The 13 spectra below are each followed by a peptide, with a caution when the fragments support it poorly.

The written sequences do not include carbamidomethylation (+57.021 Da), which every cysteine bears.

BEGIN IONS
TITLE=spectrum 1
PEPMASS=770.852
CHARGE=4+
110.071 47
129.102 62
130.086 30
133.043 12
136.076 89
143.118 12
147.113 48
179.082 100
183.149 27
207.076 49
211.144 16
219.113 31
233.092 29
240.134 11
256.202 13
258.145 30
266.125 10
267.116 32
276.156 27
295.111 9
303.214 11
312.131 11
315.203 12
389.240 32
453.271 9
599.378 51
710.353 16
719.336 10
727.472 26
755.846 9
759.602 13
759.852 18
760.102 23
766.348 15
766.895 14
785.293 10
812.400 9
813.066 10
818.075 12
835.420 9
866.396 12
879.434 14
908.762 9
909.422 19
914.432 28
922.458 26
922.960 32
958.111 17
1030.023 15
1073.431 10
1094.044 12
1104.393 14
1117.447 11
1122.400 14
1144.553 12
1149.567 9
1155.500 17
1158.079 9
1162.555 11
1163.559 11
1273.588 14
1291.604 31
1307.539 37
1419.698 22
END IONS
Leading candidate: unknown

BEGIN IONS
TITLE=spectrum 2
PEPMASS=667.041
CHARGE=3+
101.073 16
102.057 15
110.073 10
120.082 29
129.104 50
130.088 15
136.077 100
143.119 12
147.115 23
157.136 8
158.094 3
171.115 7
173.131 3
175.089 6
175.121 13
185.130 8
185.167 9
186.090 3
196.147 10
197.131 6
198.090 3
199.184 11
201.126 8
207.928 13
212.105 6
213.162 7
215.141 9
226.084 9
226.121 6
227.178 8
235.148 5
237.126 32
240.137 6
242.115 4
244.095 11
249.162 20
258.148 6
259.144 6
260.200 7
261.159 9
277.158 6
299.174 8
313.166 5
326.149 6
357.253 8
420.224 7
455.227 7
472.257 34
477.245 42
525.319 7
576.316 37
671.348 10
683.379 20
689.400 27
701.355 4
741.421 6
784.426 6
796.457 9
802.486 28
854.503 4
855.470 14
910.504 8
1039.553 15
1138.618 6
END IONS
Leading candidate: unassigned

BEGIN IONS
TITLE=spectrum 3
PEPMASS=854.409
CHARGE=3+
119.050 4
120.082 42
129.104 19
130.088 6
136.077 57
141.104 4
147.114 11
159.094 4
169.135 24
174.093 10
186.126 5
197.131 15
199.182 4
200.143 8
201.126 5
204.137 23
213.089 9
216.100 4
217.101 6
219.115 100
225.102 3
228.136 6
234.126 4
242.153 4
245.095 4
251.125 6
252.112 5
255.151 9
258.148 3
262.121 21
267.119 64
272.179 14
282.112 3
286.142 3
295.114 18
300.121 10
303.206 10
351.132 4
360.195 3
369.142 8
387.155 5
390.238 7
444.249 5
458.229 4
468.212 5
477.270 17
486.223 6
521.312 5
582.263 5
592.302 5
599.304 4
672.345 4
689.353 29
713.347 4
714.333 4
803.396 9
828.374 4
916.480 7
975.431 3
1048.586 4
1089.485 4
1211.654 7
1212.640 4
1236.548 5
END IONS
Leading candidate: no confident match

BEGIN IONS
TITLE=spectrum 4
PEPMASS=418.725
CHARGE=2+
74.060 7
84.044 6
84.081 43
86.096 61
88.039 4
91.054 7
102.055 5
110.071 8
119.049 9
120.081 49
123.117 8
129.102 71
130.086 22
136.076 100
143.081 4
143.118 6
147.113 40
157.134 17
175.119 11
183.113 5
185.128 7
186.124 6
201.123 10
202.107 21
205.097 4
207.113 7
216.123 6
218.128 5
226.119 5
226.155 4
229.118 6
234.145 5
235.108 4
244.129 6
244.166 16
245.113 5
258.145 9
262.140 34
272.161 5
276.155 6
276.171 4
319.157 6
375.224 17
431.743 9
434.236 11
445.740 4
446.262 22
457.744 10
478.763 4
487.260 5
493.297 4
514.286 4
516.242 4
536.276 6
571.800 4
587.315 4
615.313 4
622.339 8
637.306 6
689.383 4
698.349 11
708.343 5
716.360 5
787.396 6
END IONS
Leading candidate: KN[+0.9840]FN[+0.9840]ALK
Confidence: good, 90%
Other possibilities: n/a
Bonds covered: 4 of 6
Identified fragments:
84.081  imm(K-NH3)
86.096  imm(L/I)
120.081  imm(F)
129.102  y1-H2O
130.086  y1-NH3
147.113  y1
226.119  b2-H2O
244.129  b2
446.262  y4
708.343  y6

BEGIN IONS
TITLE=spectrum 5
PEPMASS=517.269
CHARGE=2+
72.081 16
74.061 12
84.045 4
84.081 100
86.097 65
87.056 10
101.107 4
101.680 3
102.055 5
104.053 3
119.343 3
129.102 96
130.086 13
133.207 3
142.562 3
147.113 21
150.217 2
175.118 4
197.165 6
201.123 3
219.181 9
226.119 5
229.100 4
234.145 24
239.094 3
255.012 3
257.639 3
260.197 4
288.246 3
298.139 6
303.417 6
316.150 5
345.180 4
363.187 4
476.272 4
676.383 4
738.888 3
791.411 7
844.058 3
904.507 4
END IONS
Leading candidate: ISN[+0.9840]EILESK
Confidence: good, 90%
Other possibilities: n/a
Bonds covered: 6 of 8
Identified fragments:
84.045  imm(E-H2O)
84.081  imm(K-NH3)
86.097  imm(L/I)
101.107  imm(K)
102.055  imm(E)
129.102  y1-H2O
130.086  y1-NH3
147.113  y1
201.123  b2
234.145  y2
298.139  b3-H2O
316.150  b3
345.180  y3-H2O
363.187  y3
476.272  y4

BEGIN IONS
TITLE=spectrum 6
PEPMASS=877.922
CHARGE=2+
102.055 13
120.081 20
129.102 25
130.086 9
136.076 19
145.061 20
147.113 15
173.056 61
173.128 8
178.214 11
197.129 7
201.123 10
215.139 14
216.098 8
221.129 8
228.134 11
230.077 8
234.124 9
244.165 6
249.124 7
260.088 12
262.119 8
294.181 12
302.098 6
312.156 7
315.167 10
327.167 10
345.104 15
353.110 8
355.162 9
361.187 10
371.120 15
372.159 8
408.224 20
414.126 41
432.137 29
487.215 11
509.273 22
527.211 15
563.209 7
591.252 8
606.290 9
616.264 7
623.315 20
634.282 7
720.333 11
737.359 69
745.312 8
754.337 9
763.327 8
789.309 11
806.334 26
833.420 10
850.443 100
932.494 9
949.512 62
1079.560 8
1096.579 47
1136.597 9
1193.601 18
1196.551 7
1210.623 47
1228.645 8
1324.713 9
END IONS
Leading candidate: [+42.0106]-EGDSLNFVINNTNFK isolated at M+1
Confidence: firm, 99%
Other possibilities: n/a
Bonds covered: 10 of 14
Identified fragments:
102.055  imm(E)
120.081  imm(F)
129.102  y1-H2O
130.086  y1-NH3
145.061  internal GD-CO
147.113  y1
173.056  internal GD
173.128  internal SL-CO
201.123  internal SL
216.098  internal NT
228.134  internal LN
234.124  internal NF-CO
260.088  internal GDS
262.119  internal NF
294.181  y2
315.167  internal SLN
361.187  internal NFV
408.224  y3
509.273  y4
606.290  y5-NH3
623.315  y5
720.333  y6-NH3
737.359  y6
833.420  y7-NH3
850.443  y7
949.512  y8
1079.560  y9-NH3
1096.579  y9
1193.601  y10-NH3
1210.623  y10

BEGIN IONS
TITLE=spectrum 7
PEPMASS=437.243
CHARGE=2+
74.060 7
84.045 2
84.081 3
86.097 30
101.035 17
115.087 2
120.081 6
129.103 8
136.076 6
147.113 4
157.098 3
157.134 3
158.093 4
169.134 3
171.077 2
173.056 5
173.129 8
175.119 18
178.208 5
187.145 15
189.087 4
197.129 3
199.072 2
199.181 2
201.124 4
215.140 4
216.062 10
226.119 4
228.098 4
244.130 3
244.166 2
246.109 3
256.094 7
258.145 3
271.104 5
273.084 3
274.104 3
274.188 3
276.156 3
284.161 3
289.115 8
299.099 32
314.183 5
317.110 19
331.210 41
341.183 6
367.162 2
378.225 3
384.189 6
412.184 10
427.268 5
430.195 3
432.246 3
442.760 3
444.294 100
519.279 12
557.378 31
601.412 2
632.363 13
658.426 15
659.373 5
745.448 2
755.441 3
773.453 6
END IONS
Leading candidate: [+42.0106]-GDTILGVR isolated at M+1
Confidence: good, 90%
Other possibilities: n/a
Bonds covered: 7 of 7
Identified fragments:
74.060  imm(T)
86.097  imm(L/I)
129.103  internal GV-CO
157.098  internal GV
158.093  y1-NH3
175.119  y1
187.145  internal TI-CO
197.129  internal TI-H2O
215.140  internal TI
274.188  y2
314.183  y3-NH3
331.210  y3
378.225  y7-H2O(2+)
427.268  y4-NH3
444.294  y4
557.378  y5
658.426  y6
755.441  y7-H2O
773.453  y7

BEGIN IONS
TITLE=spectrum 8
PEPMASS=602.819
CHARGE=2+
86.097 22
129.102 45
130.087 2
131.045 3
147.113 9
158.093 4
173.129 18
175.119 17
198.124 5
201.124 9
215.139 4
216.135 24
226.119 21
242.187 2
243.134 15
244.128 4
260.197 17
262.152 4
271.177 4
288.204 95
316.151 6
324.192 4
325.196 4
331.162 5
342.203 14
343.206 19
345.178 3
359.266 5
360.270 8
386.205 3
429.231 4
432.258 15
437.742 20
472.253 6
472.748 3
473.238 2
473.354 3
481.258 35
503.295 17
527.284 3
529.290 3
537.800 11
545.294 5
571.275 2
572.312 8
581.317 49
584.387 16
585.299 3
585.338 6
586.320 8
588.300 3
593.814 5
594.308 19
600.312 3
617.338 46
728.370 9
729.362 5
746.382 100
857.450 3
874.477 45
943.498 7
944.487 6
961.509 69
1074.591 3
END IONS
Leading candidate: [+42.0106]-SLSKENAGLSR isolated at M+1
Confidence: good, 90%
Other possibilities: n/a
Bonds covered: 9 of 10
Identified fragments:
86.097  imm(L/I)
158.093  y1-NH3
173.129  internal LS-CO
175.119  y1
198.124  internal SK-H2O
201.124  internal LS
215.139  a2
216.135  internal SK
243.134  b2
262.152  y2
345.178  internal SKE
429.231  y8-NH3(2+)
432.258  y4
437.742  y8(2+)
472.253  y9-H2O(2+)
472.748  y9-NH3(2+)
481.258  y9(2+)
503.295  y5
529.290  y10-NH3(2+)
537.800  y10(2+)
593.814  precursor-NH3(2+)
594.308  precursor-NH3(2+) iso1
600.312  y6-NH3
617.338  y6
728.370  y7-H2O
729.362  y7-NH3
746.382  y7
857.450  y8-NH3
874.477  y8
943.498  y9-H2O
944.487  y9-NH3
961.509  y9
1074.591  y10

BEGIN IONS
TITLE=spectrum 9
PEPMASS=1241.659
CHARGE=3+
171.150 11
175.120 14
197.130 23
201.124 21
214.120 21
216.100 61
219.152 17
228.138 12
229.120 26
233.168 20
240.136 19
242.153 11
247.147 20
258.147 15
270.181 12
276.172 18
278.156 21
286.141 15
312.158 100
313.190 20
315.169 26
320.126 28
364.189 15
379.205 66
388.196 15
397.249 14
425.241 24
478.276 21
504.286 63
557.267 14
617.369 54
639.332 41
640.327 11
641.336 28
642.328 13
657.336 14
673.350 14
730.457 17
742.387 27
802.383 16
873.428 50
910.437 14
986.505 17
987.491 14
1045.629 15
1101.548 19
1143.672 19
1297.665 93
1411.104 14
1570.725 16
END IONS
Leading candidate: not identified

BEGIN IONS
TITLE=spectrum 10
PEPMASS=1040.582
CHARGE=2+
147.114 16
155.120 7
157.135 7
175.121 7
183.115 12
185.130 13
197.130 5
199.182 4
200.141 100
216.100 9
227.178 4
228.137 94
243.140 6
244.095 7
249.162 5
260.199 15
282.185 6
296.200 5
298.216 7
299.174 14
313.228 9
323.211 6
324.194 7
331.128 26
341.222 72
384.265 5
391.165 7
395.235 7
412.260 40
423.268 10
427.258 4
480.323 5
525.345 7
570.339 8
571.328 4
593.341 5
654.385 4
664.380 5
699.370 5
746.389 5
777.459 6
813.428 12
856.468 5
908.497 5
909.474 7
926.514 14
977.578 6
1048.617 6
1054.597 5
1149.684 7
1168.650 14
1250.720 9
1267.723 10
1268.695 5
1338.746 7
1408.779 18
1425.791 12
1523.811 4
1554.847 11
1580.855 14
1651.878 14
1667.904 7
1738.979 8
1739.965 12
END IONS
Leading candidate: NLIALESAVNKLNEFYIK isolated at M+1
Confidence: good, 90%
Other possibilities: n/a
Bonds covered: 16 of 17
Identified fragments:
147.114  y1
157.135  internal IA-CO
185.130  internal IA
199.182  internal LI-CO
200.141  a2
216.100  internal NE-CO
227.178  internal LI
228.137  b2
243.140  internal LE
244.095  internal NE
260.199  y2
298.216  internal LIA
313.228  a3
323.211  b3-H2O
324.194  b3-NH3
341.222  b3
384.265  a4
391.165  internal NEF
395.235  b4-NH3
412.260  b4
423.268  y3
427.258  internal IALE
525.345  b5
570.339  y4
654.385  b6
699.370  y5
813.428  y6
908.497  y7-H2O
909.474  y7-NH3
926.514  y7
1054.597  y8
1168.650  y9
1250.720  y10-NH3
1267.723  y10
1338.746  y11
1408.779  y12-NH3
1425.791  y12
1554.847  y13
1667.904  y14
1738.979  y15
1739.965  y15 iso1

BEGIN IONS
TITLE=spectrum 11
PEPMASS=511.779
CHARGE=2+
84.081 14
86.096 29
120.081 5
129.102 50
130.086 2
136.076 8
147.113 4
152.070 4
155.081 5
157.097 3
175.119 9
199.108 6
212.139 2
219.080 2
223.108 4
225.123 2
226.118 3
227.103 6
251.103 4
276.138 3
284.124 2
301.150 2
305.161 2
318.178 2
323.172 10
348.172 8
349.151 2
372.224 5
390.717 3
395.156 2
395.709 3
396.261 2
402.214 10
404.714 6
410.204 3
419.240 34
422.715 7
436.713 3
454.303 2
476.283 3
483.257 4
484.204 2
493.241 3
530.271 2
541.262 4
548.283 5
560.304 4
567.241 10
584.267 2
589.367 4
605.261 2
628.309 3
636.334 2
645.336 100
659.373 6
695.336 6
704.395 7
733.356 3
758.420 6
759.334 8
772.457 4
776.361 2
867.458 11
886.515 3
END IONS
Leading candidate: no peptide assigned

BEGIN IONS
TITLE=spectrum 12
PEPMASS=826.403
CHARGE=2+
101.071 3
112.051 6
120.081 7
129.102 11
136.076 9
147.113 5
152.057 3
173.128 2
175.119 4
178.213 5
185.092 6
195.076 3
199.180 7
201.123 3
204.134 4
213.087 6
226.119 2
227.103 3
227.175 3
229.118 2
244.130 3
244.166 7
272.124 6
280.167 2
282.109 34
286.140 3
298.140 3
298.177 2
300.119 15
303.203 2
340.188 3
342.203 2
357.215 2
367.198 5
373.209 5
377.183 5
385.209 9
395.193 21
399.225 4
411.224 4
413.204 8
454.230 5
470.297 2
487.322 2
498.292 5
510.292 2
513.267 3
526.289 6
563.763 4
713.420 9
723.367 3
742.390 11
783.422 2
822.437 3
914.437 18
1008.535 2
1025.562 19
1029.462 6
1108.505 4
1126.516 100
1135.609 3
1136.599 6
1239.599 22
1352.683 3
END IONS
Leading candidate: no confident match

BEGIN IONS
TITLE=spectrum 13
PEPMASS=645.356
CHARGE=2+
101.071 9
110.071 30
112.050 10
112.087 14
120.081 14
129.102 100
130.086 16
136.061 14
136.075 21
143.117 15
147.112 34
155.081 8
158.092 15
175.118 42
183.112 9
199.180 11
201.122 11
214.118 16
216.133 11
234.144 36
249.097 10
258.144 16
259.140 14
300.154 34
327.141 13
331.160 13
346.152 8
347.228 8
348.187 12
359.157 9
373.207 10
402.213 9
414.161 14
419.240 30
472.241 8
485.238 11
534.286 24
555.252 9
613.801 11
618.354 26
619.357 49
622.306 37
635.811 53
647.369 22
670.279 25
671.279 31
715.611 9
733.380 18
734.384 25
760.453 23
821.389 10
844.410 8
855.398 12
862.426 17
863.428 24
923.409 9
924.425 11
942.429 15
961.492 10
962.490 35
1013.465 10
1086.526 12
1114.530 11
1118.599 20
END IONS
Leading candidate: unassigned

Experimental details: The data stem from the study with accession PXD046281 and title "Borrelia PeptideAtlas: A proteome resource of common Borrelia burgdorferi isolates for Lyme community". Organism of origin: Borreliella burgdorferi.